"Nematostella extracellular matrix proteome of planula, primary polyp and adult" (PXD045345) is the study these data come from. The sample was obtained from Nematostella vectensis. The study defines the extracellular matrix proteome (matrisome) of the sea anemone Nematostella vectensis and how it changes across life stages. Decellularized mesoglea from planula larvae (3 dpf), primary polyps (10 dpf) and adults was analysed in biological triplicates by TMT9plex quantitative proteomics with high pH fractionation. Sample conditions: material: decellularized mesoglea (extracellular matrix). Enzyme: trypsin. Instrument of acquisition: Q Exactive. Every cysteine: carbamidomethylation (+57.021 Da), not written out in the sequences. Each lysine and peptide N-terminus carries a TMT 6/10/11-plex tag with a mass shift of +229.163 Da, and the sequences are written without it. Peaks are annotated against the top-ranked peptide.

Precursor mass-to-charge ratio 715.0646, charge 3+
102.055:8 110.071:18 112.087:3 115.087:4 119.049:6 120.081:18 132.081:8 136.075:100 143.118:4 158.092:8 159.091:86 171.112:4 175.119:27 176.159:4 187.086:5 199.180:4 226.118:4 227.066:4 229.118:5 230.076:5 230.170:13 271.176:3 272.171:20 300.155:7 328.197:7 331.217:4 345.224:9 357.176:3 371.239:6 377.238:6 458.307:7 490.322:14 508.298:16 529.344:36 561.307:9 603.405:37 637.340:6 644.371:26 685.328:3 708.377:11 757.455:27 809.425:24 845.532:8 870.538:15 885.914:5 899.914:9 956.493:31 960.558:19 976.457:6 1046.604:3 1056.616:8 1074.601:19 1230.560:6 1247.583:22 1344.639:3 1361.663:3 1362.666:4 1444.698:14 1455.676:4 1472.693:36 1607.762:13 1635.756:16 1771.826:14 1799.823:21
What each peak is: 603.405: b3; 956.493: y8; 175.119: y1; 809.425: y7; 272.171: y2; 960.558: b6; 1074.601: b7; 110.071: imm. H; 120.081: imm. F; 508.298: y4; 490.322: b2; 230.170: whole tag; 708.377: y6; 158.092: y1-NH3; 845.532: b5; 102.055: imm. E; 637.340: y5; 377.238: b1; 371.239: y3; 1046.604: a7; 112.087: imm. R-NH3
Top hit: FLLIEDNIFTAEHVPR
Match confidence: 99%
Other candidates: none close
Modified residues: only the fixed ones; Formula: C97[13C]4H156N23[15N]O27; Calculated monoisotopic mass: 2142.1676 Da; Explained intensity: 35%; Backbone bonds with an ion: 14 of 15; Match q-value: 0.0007; Measured neutral mass: 2142.172 Da